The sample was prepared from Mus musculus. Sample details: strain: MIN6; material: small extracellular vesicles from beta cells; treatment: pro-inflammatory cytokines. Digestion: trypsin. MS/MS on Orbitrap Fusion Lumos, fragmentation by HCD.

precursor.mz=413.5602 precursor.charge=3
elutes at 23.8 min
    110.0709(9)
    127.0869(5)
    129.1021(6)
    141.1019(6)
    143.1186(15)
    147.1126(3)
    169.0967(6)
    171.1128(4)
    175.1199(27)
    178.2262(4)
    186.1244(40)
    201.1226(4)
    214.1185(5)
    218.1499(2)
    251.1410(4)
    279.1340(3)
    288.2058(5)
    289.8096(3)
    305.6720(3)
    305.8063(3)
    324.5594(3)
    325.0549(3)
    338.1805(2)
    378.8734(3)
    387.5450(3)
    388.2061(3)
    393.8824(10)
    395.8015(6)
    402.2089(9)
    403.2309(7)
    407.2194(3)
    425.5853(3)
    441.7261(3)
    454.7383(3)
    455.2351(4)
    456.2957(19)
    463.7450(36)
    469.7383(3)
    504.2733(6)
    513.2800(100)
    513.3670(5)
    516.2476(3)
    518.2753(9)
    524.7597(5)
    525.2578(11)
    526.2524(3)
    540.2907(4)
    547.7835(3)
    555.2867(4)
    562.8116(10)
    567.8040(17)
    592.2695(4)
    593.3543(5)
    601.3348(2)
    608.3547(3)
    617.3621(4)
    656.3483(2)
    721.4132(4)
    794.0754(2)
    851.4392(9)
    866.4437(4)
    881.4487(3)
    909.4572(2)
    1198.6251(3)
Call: NVVTREHLDR 0.99
Calculated monoisotopic mass: 1237.6527 Da | Precursor mass error: +4.9 ppm | Cleavages seen: 6 of 9 | Residues the ladder does not order: T4-E6, L8-D9
Assignments: 175.1199: y1; 403.2309: y3; 540.2907: y4; 463.7450: y7^2; 513.2800: y8^2; 562.8116: y9^2; 214.1185: b2; 909.4572: y7-17; 454.7383: y7-18^2; 455.2351: y7-17^2; 504.2733: y8-18^2; 186.1244: a2; 201.1226: internal-VT; 456.2957: internal-VVTR; 110.0709: imm. H